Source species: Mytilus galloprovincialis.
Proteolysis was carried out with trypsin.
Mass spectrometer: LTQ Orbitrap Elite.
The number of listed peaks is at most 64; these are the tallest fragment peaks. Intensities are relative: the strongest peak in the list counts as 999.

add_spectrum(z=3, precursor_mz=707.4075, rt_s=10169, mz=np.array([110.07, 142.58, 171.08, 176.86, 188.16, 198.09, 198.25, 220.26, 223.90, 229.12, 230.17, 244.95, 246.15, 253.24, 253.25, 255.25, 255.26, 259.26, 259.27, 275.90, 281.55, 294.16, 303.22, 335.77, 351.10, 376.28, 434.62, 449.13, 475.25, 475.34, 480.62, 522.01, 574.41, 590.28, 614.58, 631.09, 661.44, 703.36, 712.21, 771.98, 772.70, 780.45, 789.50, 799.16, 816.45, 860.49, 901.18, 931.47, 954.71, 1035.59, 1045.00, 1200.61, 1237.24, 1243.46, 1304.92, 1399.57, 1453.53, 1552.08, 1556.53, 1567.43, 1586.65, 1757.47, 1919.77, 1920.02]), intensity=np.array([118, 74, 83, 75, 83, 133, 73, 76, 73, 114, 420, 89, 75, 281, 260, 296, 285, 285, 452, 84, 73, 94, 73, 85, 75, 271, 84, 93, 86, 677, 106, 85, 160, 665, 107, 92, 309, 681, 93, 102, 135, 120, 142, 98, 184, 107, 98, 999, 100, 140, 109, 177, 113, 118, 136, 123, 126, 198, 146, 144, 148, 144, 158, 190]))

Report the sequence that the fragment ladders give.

Neutral mass 2119.201 Da (precursor m/z 707.4075, 3+).

Stepping through the y ions from the C-terminus, beginning from water plus a proton (19.018):
y1 376.28: +357.26 = K(+229.16)
y2 475.34: +99.06 = V
y3 574.41: +99.07 = V
y4 661.44: +87.03 = S
y5 789.50: +128.06 = Q
Difference between MH+ and the last y ion: 1330.71 = a gap (residues unknown)

From a start of one proton (1.007), the b ions read from the N-terminal end:
b2 475.25: +474.24 = a gap that may be M + N, after taking off the terminal +229.16 (this step gives no order)
b3 590.28: +115.03 = D
b4 703.36: +113.08 = L/I
b5 816.45: +113.09 = L/I
b6 931.47: +115.02 = D

Between the cleavages of b 931.47 and y 789.50, by the precursor mass: 400.25 = a gap (residues unknown)

Putting the steps together: <474.24>DLLD<400.25>QSVVK[+229.1629]. This is not a full sequence. Any L could be I.

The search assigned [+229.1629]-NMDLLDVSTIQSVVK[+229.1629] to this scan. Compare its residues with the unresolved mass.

[+229.1629]-NM accounts for the 474.24 gap (calc. 474.246).
VSTI accounts for the 400.25 gap (calc. 400.232).
The whole peptide comes to 2119.196 Da, against 2119.201 measured.

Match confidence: 0.99
Interpreted peaks: 931.47 b6, 703.36 b4, 475.34 y2, 590.28 b3, 230.17 intact tag, 661.44 y4, 376.28 y1, 816.45 b5, 1200.61 b9-H2O, 574.41 y3, 789.50 y5, 475.25 b2